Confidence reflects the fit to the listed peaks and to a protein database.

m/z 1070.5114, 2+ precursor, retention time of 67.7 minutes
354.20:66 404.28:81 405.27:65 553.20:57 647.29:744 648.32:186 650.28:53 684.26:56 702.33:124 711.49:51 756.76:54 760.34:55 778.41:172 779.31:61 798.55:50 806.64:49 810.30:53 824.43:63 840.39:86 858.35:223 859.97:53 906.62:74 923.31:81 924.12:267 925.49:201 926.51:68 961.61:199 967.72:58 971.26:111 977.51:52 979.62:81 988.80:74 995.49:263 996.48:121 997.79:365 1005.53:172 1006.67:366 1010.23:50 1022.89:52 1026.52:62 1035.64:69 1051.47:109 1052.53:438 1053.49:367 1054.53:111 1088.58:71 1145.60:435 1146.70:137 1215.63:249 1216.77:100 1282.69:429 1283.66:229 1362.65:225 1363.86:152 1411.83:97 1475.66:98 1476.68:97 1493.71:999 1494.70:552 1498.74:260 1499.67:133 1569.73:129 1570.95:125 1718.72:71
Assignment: KAEELASEHGYFMPQQFK
Conf.: 99%
Competing matches: none
Elemental formula: C97H142N24O29S; Monoisotopic mass: 2139.0095 Da; Share of listed intensity explained: 81%; Backbone bonds with an ion: 14 of 17; Precursor neutral mass: 2139.008 Da; Stretches of unproven order: E4-L5, P14-Q15, F17-K18
Peak identities:
m/z 404.28: y3-H2O
m/z 553.20: b5-H2O
m/z 647.29: y5
m/z 648.32: y5 M+1
m/z 711.49: b7-H2O
m/z 760.34: y6-H2O
m/z 778.41: y6
m/z 779.31: y6 M+1
m/z 840.39: b8-H2O
m/z 858.35: b8
m/z 859.97: b15++
m/z 906.62: y15++
m/z 924.12: b16++
m/z 925.49: y7
m/z 926.51: y7 M+1
m/z 971.26: y16++
m/z 977.51: b9-H2O
m/z 995.49: b9
m/z 996.48: b9 M+1
m/z 997.79: b17++ or y17-H2O++
m/z 1006.67: y17++
m/z 1035.64: b10-NH3
m/z 1052.53: b10
m/z 1053.49: b10 M+1
m/z 1088.58: y8
m/z 1145.60: y9
m/z 1146.70: y9 M+1
m/z 1215.63: b11
m/z 1216.77: b11 M+1
m/z 1282.69: y10
m/z 1283.66: y10 M+1
m/z 1362.65: b12
m/z 1411.83: y11
m/z 1475.66: b13-H2O
m/z 1493.71: b13
m/z 1494.70: b13 M+1
m/z 1498.74: y12
m/z 1499.67: y12 M+1
m/z 1569.73: y13
m/z 1718.72: b15

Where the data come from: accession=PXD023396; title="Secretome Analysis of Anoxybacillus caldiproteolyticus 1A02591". Organism: Thermaerobacillus caldiproteolyticus. Culture supernatant after 12 h at 55°C in casein medium; proteins precipitated with TCA/acetone, denatured in guanidine-HCl, reduced, alkylated, trypsin digested, ZipTip C18 desalted; LC-MS/MS on LTQ Orbitrap Elite. The protease used was trypsin. Note that the data were acquired on LTQ Orbitrap Elite with CID fragmentation. Fragments were measured at unit resolution, so match them within 0.5 m/z.